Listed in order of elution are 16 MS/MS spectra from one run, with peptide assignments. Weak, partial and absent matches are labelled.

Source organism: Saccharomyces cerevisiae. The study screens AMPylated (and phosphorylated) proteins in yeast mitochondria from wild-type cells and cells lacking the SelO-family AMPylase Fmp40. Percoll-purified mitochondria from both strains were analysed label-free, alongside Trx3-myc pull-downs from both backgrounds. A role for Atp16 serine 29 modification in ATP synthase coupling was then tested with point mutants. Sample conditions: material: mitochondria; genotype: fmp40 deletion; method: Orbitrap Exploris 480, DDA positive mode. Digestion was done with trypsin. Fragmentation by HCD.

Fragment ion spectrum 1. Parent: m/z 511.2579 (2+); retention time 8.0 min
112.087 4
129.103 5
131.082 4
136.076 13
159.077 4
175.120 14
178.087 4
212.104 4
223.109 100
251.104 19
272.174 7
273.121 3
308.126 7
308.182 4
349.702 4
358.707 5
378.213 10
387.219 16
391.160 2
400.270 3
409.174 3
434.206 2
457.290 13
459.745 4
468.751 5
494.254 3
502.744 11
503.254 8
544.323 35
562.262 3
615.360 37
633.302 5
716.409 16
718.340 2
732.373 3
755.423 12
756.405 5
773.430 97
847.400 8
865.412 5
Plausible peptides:
  RFEEAVDR - 90%
Matched intensity: 11%; Cleavages seen: 6 of 7; Species: Saccharomyces cerevisiae
Marked peaks: y1 175.120, y6 718.340, y7 865.412, b4 562.262, b5 633.302, b6 732.373, b7 847.400, y2-NH3 273.121, precursor-NH3(2+) 502.744, immonium R-NH3 112.087

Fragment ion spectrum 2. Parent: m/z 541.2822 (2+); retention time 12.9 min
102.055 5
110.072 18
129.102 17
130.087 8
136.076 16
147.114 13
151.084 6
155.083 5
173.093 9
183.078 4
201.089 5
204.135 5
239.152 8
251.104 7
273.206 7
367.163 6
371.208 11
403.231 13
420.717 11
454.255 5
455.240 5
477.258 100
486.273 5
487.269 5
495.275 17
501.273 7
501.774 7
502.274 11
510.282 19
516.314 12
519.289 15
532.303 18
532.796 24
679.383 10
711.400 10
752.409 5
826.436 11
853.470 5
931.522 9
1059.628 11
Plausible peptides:
  EATTYIAQGK - 99%
Matched intensity: 24%; Cleavages seen: 6 of 9; Species: Saccharomyces cerevisiae
Marked peaks: y1 147.114, y2 204.135, y4 403.231, y5 516.314, y6 679.383, b2 201.089, y1-H2O 129.102, y1-NH3 130.087, b2-H2O 183.078, a1 102.055, a2 173.093, immonium Y 136.076

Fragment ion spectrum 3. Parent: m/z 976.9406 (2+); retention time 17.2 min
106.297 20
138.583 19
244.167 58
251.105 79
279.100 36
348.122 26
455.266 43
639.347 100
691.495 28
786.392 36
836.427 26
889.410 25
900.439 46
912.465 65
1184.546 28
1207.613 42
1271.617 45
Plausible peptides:
  DYSTNTSGNINM(+15.99)PSPNPK - 90%
Matched intensity: 71%; Cleavages seen: 7 of 17; Species: Saccharomyces cerevisiae
Marked peaks: y2 244.167, y4 455.266, y6 639.347, y7 786.392, y8 900.439, y12 1271.617, b2 279.100, y12-CH4SO 1207.613, b3-H2O 348.122, a2 251.105

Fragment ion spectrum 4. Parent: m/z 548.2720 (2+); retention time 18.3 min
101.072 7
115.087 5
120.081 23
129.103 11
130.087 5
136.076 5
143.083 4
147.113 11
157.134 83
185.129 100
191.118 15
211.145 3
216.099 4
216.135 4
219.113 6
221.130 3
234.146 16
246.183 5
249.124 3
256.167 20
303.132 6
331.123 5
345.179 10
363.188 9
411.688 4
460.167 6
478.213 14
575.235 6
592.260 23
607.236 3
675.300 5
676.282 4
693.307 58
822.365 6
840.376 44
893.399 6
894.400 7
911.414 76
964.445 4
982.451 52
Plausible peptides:
  IAAFTNDESK - 99%
Matched intensity: 96%; Cleavages seen: 9 of 9; Species: Saccharomyces cerevisiae
Marked peaks: y1 147.113, y2 234.146, y3 363.188, y4 478.213, y5 592.260, y6 693.307, y7 840.376, y8 911.414, y9 982.451, b2 185.129, b3 256.167, y1-H2O 129.103, y1-NH3 130.087, y2-H2O 216.135, y3-H2O 345.179, y5-NH3 575.235, y6-H2O 675.300, y6-NH3 676.282, y7-H2O 822.365, y7-H2O(2+) 411.688, y8-H2O 893.399, y9-H2O 964.445, a2 157.134, int AA-CO 115.087, int AA 143.083, int AF-CO 191.118, int TN 216.099, int AF 219.113, int FT-CO 221.130, int FT 249.124, int TND 331.123, int TNDE 460.167, immonium F 120.081, y8-H2O iso1 894.400

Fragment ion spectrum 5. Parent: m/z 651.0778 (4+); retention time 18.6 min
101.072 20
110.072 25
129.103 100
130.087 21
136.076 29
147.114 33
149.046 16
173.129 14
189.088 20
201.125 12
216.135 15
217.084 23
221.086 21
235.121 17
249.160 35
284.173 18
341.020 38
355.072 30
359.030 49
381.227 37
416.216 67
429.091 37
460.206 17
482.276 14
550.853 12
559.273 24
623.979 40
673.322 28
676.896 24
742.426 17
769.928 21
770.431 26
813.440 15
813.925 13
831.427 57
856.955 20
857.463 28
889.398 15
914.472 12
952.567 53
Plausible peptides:
  SEKDVNTDSSGEGQSKPIFITPHK - 99%
Matched intensity: 55%; Cleavages seen: 15 of 23; Species: Saccharomyces cerevisiae
Marked peaks: y1 147.114, y2 284.173, y3 381.227, y4 482.276, y6 742.426, y8 952.567, y12(2+) 676.896, y14(2+) 769.928, y15(2+) 813.440, y16(2+) 856.955, y17(2+) 914.472, b2 217.084, b4 460.206, b5 559.273, b6 673.322, b8 889.398, y1-H2O 129.103, y1-NH3 130.087, a2 189.088, immonium Q 101.072, immonium H 110.072, y14(2+) iso1 770.431, y16(2+) iso1 857.463

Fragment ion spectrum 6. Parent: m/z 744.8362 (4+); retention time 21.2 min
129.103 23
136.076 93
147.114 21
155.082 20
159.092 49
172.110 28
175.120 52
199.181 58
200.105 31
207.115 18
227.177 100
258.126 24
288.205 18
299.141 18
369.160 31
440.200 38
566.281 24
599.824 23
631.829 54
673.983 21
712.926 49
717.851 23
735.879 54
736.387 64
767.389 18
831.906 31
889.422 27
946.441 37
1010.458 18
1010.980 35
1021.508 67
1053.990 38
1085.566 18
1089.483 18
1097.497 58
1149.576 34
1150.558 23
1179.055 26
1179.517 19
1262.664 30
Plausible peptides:
  QAWAYYSSGANDEVTHRENHNAYHR - 90%
Matched intensity: 45%; Cleavages seen: 11 of 24; Species: Saccharomyces cerevisiae
Marked peaks: y1 175.120, y11(2+) 717.851, y12(2+) 767.389, y13(2+) 831.906, y14(2+) 889.422, y15(2+) 946.441, y17(2+) 1010.458, y17(3+) 673.983, y18(2+) 1053.990, y19(2+) 1097.497, y20(2+) 1179.055, b2 200.105, b3-NH3 369.160, b4-NH3 440.200, a2 172.110, int AW 258.126, immonium Y 136.076, immonium W 159.092

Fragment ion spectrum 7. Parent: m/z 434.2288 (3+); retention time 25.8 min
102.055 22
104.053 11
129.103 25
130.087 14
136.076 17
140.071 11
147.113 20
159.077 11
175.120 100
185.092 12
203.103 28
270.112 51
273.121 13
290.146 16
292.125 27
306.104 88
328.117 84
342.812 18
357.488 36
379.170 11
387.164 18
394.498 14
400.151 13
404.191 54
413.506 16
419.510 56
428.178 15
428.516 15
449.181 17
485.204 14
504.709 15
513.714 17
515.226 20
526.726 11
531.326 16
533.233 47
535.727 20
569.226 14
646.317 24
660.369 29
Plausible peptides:
  QGPNMLEIDRK - 90%
Matched intensity: 14%; Cleavages seen: 3 of 10; Species: Saccharomyces cerevisiae
Marked peaks: y1 147.113, y4 531.326, y5 660.369, y1-H2O 129.103, y1-NH3 130.087, b4-H2O 379.170, immonium E 102.055, immonium M 104.053

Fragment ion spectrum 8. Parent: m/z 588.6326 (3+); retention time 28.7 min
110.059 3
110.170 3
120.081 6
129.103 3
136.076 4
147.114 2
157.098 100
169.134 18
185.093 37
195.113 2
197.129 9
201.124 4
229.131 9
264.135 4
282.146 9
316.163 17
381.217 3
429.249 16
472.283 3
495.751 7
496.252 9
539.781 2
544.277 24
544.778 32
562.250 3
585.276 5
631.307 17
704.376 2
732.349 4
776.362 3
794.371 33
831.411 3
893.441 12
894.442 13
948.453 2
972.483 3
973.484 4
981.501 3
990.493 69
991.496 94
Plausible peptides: none found

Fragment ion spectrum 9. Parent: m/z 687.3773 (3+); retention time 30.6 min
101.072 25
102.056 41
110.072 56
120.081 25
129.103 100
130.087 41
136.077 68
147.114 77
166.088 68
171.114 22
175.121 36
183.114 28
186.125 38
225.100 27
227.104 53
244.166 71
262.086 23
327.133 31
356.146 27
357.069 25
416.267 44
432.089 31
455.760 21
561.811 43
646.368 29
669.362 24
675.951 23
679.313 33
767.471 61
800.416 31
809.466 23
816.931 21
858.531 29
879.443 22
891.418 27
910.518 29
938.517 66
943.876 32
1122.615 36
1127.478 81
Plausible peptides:
  KERPGLQEPEEPEILAPK - 90%
Matched intensity: 42%; Cleavages seen: 6 of 17; Species: Saccharomyces cerevisiae
Marked peaks: y1 147.114, y2 244.166, y7 767.471, y10 1122.615, y10(2+) 561.811, b7 809.466, b8 938.517, b14(2+) 816.931, y1-H2O 129.103, y1-NH3 130.087, a8 910.518, int EPE 356.146, immonium Q 101.072, immonium E 102.056

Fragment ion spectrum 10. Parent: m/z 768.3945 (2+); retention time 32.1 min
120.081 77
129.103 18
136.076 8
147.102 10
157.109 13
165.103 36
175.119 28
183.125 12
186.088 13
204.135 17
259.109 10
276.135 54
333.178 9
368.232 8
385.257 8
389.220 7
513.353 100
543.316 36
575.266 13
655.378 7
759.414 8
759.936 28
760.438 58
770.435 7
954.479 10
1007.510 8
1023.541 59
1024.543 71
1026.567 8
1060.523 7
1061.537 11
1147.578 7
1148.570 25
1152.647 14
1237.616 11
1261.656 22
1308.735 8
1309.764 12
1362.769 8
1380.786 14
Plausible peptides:
  FQLSSSQNTPIEGK - 90%
Matched intensity: 27%; Cleavages seen: 6 of 13; Species: Saccharomyces cerevisiae
Marked peaks: y2 204.135, y3 333.178, y5 543.316, y10 1060.523, b2 276.135, b3 389.220, y1-H2O 129.103, b2-NH3 259.109, immonium F 120.081

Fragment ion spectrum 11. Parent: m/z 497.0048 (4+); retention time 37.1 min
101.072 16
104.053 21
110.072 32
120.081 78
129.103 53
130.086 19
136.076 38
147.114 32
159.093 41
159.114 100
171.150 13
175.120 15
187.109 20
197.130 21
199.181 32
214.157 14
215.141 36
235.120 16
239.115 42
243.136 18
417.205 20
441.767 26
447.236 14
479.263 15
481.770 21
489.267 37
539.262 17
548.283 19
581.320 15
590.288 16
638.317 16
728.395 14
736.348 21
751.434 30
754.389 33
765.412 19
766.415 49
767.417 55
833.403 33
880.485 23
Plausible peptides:
  SVTHAFKPHFPGMTNWK - 90%
Matched intensity: 52%; Cleavages seen: 6 of 16; Species: Saccharomyces cerevisiae
Marked peaks: y1 147.114, y3 447.236, y4 548.283, y6 736.348, y7 833.403, y7(2+) 417.205, b2 187.109, y1-H2O 129.103, y1-NH3 130.086, b7-NH3 754.389, a2 159.114, int PH 235.120, int TH 239.115, immonium M 104.053, immonium H 110.072, immonium F 120.081, immonium W 159.093

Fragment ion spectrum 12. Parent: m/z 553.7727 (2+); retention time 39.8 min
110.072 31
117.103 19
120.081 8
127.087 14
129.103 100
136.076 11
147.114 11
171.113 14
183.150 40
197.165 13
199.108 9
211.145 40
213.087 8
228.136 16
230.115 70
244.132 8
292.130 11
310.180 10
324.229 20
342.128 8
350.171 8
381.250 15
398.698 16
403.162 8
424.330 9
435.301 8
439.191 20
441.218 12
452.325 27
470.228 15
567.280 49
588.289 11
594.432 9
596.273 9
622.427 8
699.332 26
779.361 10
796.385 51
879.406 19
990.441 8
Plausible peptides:
  VQYQFMYK - 90%
Matched intensity: 27%; Cleavages seen: 5 of 7; Species: Saccharomyces cerevisiae
Marked peaks: y1 147.114, y2 310.180, y3 441.218, y4 588.289, y6 879.406, b2 228.136, y1-H2O 129.103, y7-NH3 990.441, b6-H2O 779.361, immonium F 120.081, immonium Y 136.076

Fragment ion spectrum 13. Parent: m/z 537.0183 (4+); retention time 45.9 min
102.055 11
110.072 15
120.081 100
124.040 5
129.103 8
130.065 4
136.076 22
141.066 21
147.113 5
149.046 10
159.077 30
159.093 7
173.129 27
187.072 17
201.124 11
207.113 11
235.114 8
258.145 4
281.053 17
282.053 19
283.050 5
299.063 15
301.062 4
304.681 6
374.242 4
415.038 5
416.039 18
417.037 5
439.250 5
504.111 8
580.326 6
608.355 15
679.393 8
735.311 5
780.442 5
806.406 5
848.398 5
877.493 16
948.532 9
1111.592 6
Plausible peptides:
  GEFSLEFSHYAPTAPHVQK - 99%
Matched intensity: 65%; Cleavages seen: 10 of 18; Species: Saccharomyces cerevisiae
Marked peaks: y1 147.113, y3 374.242, y5 608.355, y5(2+) 304.681, y6 679.393, y7 780.442, y8 877.493, y8(2+) 439.250, y9 948.532, y10 1111.592, y14(2+) 806.406, b2 187.072, y1-H2O 129.103, y2-NH3 258.145, a2 159.077, int SL-CO 173.129, int SL 201.124, immonium E 102.055, immonium H 110.072, immonium F 120.081, immonium Y 136.076

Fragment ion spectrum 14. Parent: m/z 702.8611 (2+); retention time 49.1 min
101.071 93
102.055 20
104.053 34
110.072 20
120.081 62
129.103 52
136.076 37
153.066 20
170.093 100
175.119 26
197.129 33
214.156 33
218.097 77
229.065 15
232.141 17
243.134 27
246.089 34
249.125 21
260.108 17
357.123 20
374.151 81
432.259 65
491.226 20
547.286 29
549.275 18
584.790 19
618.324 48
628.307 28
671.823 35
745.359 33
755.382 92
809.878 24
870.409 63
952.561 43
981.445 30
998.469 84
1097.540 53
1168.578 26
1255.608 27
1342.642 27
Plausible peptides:
  SPLSVLAVDGGM(+15.99)SR - 50%
  KAPSTQNSKSNDK - 15%
Different peptides fit this precursor.
Marked peaks (first sequence): y1 175.119, immonium M 104.053

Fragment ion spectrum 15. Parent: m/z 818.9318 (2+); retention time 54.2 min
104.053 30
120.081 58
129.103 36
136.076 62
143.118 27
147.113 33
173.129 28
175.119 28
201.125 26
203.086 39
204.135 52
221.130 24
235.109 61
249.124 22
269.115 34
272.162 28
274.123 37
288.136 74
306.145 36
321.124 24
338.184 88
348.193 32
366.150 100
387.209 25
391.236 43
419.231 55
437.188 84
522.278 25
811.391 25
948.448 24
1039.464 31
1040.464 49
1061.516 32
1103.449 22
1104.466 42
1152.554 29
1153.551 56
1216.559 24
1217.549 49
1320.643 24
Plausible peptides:
  TVMDRVDMITGTLGK - 90%
Matched intensity: 16%; Cleavages seen: 5 of 14; Species: Saccharomyces cerevisiae
Marked peaks: y1 147.113, y2 204.135, b2 201.125, b9 1061.516, b12 1320.643, y1-H2O 129.103, a2 173.129, immonium M 104.053

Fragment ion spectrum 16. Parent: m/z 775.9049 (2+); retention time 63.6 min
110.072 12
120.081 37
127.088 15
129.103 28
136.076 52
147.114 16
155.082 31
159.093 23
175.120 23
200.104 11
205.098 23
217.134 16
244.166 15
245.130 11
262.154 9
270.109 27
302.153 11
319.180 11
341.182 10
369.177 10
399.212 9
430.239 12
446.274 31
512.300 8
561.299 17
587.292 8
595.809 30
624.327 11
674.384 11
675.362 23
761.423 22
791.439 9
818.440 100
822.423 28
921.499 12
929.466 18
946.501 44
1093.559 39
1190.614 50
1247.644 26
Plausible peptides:
  FGVGPFQGSIDASIR - 99%
Matched intensity: 64%; Cleavages seen: 11 of 14; Species: Saccharomyces cerevisiae
Marked peaks: y1 175.120, y4 446.274, y5 561.299, y6 674.384, y7 761.423, y8 818.440, y9 946.501, y10 1093.559, y11 1190.614, y11(2+) 595.809, y12 1247.644, y12(2+) 624.327, b2 205.098, y9-NH3 929.466, b6-H2O 587.292, int GP-CO 127.088, int GP 155.082, int PF-CO 217.134, int PF 245.130, int GPF 302.153, immonium F 120.081